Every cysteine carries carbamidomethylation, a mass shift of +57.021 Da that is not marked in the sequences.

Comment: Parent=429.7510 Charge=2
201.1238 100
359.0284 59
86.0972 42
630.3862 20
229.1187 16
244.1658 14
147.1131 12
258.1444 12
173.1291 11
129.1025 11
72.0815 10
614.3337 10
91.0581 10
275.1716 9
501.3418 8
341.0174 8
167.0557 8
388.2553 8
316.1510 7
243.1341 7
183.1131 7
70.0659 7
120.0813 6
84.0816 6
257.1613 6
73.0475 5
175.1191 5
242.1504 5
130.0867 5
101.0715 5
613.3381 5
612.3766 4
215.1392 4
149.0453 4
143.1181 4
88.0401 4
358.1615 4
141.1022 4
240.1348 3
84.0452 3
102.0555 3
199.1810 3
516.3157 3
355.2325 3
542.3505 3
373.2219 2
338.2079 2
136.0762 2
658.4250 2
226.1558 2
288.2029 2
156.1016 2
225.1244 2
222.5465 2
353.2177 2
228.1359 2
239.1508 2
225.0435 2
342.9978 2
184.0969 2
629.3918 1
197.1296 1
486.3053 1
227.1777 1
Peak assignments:
| m/z | ion |
|---|---|
| 84.0452 | Imm-E-H2O |
| 84.0816 | Imm-K-NH3 |
| 86.0972 | Imm-L/I |
| 88.0401 | a1+ |
| 101.0715 | Imm-Q |
| 102.0555 | Imm-E |
| 129.1025 | y1-H2O+ |
| 130.0867 | y1-NH3+ |
| 147.1131 | y1+ |
| 199.1810 | int(LL-CO) |
| 201.1238 | a2+ |
| 215.1392 | int(LE-CO) |
| 225.1244 | int(LE-H2O) |
| 227.1777 | int(LL) |
| 229.1187 | b2+ |
| 242.1504 | int(LQ) |
| 243.1341 | int(LE) |
| 257.1613 | y2-H2O+ |
| 258.1444 | y2-NH3+ |
| 275.1716 | y2+ |
| 355.2325 | int(LLQ) |
| 358.1615 | b3+ |
| 388.2553 | y3+ |
| 501.3418 | y4+ |
| 612.3766 | y5-H2O+ |
| 630.3862 | y5+ |
Plausible peptides:
#1 DLELLQK (confidence 0.95)
Formula: C38H67N9O13 | Mass error: +1.9 ppm | Intensity explained: 57% | Cleavages seen: 5 of 6 | From protein: Importin N-terminal domain-containing protein (SMACR_02551, A0A8S8ZGY0) | Protein positions: 934-940 | Neutral mass: 857.487 Da | Residues the ladder does not order: D1-L2

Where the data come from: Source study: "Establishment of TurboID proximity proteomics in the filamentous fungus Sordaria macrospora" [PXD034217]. The biological source of the sample is Sordaria macrospora. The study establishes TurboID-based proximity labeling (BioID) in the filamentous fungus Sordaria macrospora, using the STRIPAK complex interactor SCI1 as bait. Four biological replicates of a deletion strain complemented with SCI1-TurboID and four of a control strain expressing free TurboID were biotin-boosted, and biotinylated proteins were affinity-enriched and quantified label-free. Mycelium ground in liquid nitrogen, lysed, SDS-denatured; biotinylated proteins enriched on Strep-Tactin Sepharose, short SDS-PAGE, in-gel trypsin digest, C18 StageTips; nanoLC C18 50 cm, Q Exactive HF, HCD, label-free quantification (MaxQuant). The sample: material: mycelium; medium: Sordaria Westergaard's medium with 50 nM biotin and 40 mg/L arginine; time: 4 days growth; treatment: biotin boost 10 µM, 30 min; extract: biotin affinity purification (Strep-Tactin). The proteins were cleaved with trypsin. Mass spectrometer used: Q Exactive HF. The peak lists were processed by MaxQuant, which moves fragments of known charge to their 1+ m/z.